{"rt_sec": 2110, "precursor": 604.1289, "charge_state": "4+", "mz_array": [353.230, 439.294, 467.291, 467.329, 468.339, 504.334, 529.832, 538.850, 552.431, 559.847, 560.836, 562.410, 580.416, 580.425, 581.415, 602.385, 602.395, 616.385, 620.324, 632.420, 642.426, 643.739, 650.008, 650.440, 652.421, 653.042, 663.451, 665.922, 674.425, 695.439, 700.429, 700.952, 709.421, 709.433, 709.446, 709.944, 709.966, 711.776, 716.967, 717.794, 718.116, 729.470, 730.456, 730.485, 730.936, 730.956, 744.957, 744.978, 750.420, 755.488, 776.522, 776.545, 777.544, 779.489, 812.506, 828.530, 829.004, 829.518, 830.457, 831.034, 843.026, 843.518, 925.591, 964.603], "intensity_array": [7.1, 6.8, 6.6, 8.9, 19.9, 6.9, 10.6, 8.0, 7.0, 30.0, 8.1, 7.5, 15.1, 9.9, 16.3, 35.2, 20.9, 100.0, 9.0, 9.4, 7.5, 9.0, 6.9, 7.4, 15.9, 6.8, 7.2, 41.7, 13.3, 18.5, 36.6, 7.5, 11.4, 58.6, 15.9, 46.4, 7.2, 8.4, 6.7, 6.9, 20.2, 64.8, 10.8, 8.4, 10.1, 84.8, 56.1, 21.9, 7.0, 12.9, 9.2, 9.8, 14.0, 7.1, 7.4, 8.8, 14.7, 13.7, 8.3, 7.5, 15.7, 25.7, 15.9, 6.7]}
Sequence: VRLIPAPRGTGIVSAPVPKKLLM (near certain)
Elemental formula: C111H197N31O26S | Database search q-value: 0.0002 | Source protein: Small ribosomal subunit protein uS5 (Rps2, P25444) | Order not shown by the fragments: V1-A6, P7-G11, K19-L21
Fragment annotation: [(559.85, "b11++"), (616.39, "b12++"), (632.42, "y5"), (650.44, "b6"), (665.92, "b13++"), (700.43, "b14-H2O++"), (709.43, "b14++"), (717.79, "b21+++"), (729.47, "y6"), (730.46, "b7-NH3"), (744.96, "b15++"), (755.49, "b22+++"), (828.53, "y7"), (843.03, "b17++"), (925.59, "y8")]

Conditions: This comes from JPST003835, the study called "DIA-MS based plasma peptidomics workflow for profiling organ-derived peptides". The origin of the sample is Mus musculus. Sample conditions: material: liver; extract: endogenous peptide extract. The peptides under study were measured in the absence of a protease digestion step. Run on timsTOF HT.